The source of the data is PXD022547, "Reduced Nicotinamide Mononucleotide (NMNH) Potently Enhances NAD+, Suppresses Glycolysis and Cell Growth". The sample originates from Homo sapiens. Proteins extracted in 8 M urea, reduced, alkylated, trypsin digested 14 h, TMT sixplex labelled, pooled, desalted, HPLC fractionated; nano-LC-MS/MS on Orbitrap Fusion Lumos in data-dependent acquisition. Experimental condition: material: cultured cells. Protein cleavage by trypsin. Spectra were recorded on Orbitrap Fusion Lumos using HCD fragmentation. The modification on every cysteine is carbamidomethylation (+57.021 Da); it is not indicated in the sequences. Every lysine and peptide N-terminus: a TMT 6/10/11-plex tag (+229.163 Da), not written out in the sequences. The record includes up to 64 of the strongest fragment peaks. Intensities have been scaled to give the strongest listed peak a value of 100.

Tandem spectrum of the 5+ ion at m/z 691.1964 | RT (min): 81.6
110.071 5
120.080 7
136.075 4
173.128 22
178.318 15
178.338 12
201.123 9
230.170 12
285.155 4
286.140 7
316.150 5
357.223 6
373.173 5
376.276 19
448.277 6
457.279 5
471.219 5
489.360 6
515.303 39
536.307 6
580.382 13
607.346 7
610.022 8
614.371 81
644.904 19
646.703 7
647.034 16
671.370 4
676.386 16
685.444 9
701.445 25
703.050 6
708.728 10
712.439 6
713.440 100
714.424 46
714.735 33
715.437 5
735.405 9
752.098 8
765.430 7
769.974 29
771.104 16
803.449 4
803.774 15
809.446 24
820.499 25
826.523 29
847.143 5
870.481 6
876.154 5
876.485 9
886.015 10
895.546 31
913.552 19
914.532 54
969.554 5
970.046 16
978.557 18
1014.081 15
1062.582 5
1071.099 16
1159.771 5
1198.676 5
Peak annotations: 713.440 b5, 614.371 b4, 914.532 y12 2+, 515.303 b3, 895.546 b7-H2O, 769.974 y9 2+, 826.523 b6, 701.445 y8 2+, 820.499 y10 2+, 809.446 y18 3+, 173.128 internal-LS-CO, 913.552 b7, 376.276 y1, 644.904 y7 2+, 978.557 y13 2+, 676.386 y14 3+, 771.104 y17 3+, 970.046 y13-NH3 2+, 1071.099 y15 2+, 1014.081 y14 2+, 580.382 y6 2+, 230.170 cleaved tag, 886.015 y11 2+, 876.485 y20 3+ iso1, 685.444 a5, 201.123 internal-LS, 610.022 y12 3+, 752.098 y16 3+, 286.140 internal-IDG, 489.360 y2, 316.150 internal-SID, 847.143 y19 3+, 876.154 y20 3+, 1062.582 y15-NH3 2+, 110.071 immonium H, 969.554 y13-H2O 2+, 373.173 internal-SIDG, 285.155 internal-GIN
Putative IDs:
1) IGDVVLSIDGINAQGMTHLEAQNKIK	99%
Modifications: only the fixed ones | Formula: C143[13C]12H262N37[15N]3O45S | Matched intensity: 74% | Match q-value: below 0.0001 | Protein: PDZ and LIM domain protein 5 (PDLIM5, Q96HC4) | Protein positions: 46-71 | Species: Homo sapiens | Precursor neutral mass: 3450.946 Da | Residues the ladder does not order: I1-D3, A21-K24